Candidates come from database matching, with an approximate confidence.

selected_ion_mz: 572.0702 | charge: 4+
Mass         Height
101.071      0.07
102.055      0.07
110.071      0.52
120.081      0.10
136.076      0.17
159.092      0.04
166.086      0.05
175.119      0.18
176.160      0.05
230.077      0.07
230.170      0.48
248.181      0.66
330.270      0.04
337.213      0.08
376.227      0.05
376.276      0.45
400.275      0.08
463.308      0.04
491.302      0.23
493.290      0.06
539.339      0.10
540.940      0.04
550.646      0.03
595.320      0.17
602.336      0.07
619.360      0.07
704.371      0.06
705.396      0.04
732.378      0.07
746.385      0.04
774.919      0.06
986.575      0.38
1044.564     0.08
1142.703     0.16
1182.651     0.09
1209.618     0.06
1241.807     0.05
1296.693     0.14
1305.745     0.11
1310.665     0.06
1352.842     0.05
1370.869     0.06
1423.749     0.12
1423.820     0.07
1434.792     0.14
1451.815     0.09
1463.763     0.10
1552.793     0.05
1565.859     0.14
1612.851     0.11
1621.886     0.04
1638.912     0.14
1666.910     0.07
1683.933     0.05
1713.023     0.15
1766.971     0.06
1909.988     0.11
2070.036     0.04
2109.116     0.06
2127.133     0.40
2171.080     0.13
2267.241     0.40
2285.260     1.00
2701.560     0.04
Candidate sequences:
1. (tmt)-SSIRPPRLEGENTQDK(tmt), favoured
Labelled peaks:
* 101.071 = immonium Q
* 102.055 = immonium E
* 230.170 = tag ion
* 337.213 = b4^2
* 376.276 = y1
* 491.302 = y2
* 602.336 = y3-NH3
* 619.360 = y3
* 774.919 = b12-NH3^2
* 1305.745 = b10-NH3
* 1423.820 = a11
* 1434.792 = b11-NH3
* 1451.815 = b11
* 1565.859 = b12
* 1612.851 = y12
* 1638.912 = a13
* 1666.910 = b13
* 1909.988 = b15
* 2285.260 = parent

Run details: The sample was prepared from Homo sapiens. The sample: material: esophageal biopsy; multiplexed: Barrett's esophagus, paired adjacent normal and non-Barrett's control biopsies. enzyme=trypsin. Acquisition instrument: Q Exactive HF-X. These are deconvoluted peaks, so an ion of higher charge, the precursor included, can appear at its 1+ m/z.